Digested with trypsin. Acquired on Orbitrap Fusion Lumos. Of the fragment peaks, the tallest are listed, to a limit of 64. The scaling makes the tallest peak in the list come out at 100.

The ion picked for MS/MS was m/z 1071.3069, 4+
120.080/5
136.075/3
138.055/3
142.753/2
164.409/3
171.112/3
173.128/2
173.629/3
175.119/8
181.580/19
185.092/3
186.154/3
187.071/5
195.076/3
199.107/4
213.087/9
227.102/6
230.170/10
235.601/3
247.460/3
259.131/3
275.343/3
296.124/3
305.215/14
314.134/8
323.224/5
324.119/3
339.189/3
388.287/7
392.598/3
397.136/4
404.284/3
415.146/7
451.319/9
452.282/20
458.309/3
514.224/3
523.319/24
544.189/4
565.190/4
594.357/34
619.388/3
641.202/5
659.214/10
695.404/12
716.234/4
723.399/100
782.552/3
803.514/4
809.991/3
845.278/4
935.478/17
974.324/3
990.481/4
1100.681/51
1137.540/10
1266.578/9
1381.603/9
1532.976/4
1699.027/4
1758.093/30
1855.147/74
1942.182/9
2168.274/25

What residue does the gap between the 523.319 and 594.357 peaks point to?
Spacing 71.038 -> alanine (A), residue mass 71.037.

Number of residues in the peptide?
34 residues.

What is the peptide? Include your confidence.
1. [+304.2071]-FAAEPDSDEDGEETVAFPESPPQK[+304.2071]PTVFVVVLAR [99%]

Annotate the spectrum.
m/z 120.080: immonium F
m/z 171.112: int VA
m/z 175.119: y1
m/z 185.092: int SP
m/z 187.071: int GE
m/z 199.107: int PT
m/z 213.087: int PD
m/z 227.102: int EP
m/z 296.124: int PES-H2O
m/z 305.215: intact tag
m/z 314.134: int PES
m/z 415.146: int PDSD
m/z 452.282: b1
m/z 458.309: y4
m/z 523.319: b2
m/z 544.189: int PDSDE
m/z 594.357: b3
m/z 659.214: int PDSDED
m/z 695.404: a4
m/z 723.399: b4
m/z 803.514: y7
m/z 935.478: b6
m/z 1100.681: y10
m/z 1137.540: b8
m/z 1266.578: b9
m/z 1381.603: b10
m/z 1532.976: y11
m/z 1758.093: y13
m/z 1855.147: y14
m/z 1942.182: y15
m/z 2168.274: y17